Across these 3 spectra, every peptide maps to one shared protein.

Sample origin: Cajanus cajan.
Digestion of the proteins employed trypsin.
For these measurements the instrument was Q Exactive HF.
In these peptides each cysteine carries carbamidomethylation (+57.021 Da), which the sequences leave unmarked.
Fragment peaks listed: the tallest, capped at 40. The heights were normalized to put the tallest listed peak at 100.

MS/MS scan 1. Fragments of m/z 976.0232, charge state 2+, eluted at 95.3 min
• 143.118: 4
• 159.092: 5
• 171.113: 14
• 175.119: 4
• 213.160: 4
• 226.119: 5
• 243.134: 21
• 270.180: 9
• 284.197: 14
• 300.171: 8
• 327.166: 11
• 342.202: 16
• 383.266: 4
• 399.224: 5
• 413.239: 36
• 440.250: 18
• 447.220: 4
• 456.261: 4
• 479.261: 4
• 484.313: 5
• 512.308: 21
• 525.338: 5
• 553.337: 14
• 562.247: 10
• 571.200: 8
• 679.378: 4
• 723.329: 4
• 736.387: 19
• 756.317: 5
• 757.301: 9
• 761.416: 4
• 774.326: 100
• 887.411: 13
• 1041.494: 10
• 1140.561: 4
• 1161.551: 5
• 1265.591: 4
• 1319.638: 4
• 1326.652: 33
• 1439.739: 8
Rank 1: AVIEVLPTQLIPDDNEGK
Probability: 99%
Next best: -
Matched peaks:
143.118,a2
171.113,b2
213.160,VI internal
243.134,IE internal
284.197,b3
327.166,PTQ internal
342.202,VIE internal
413.239,b4
440.250,LPTQ internal
447.220,y4
484.313,a5
512.308,b5
553.337,PTQLI internal
562.247,y5
571.200,PDDNE internal
756.317,y7-H2O
757.301,y7-NH3
774.326,y7
887.411,y8
1326.652,y12
1439.739,y13

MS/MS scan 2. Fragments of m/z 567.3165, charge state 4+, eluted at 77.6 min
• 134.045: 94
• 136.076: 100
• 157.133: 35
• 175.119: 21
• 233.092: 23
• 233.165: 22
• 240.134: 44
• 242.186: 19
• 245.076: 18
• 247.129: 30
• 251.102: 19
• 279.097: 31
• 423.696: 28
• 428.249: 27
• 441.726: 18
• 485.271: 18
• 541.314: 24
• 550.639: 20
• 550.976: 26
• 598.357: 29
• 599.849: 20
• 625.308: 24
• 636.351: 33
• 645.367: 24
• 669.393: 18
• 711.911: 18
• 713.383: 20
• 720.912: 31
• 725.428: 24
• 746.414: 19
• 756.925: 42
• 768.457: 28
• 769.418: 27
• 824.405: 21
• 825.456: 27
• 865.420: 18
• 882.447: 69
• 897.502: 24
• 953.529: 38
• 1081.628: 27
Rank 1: ALKDGIAVEKPIYNHVTGLLD
Probability: 99%
Next best: -
Matched peaks:
134.045,y1
136.076,imm Y
157.133,a2
242.186,LK internal
247.129,y2
428.249,b4
485.271,b5
550.639,b15^3+
550.976,b15^3+ isotope
598.357,b6
625.308,PIYNH internal
636.351,b18^3+
669.393,b7
756.925,b14^2+
768.457,b8
825.456,b15^2+
897.502,b9

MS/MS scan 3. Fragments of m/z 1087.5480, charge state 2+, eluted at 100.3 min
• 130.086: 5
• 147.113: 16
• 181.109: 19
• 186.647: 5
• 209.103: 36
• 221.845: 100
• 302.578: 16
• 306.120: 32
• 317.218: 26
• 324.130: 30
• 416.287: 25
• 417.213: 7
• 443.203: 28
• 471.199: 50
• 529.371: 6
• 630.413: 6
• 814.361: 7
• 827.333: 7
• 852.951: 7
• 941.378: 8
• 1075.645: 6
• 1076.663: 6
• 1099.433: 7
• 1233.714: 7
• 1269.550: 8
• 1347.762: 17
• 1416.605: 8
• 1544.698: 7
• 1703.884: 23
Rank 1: HADFPGSN(deam)NGTGLFQTIVGLK
Probability: 90%
Next best: -
Matched peaks:
130.086,y1-NH3
147.113,y1
181.109,a2
209.103,b2
306.120,b3-H2O
317.218,y3
324.130,b3
416.287,y4
443.203,a4
471.199,b4
529.371,y5
630.413,y6
814.361,b16-H2O^2+
827.333,b8
941.378,b9
1075.645,y10
1099.433,b11
1233.714,y12
1269.550,b13
1347.762,y13
1416.605,b14
1703.884,y17

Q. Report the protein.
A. Phosphoribulokinase (KK1_000611, A0A151SI13).

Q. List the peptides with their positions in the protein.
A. ALKDGIAVEKPIYNHVTGLLD (151-171), AVIEVLPTQLIPDDNEGK (255-272), HADFPGSNNGTGLFQTIVGLK (369-389).

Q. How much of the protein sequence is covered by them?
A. 60 of the 411 residues, or 15%.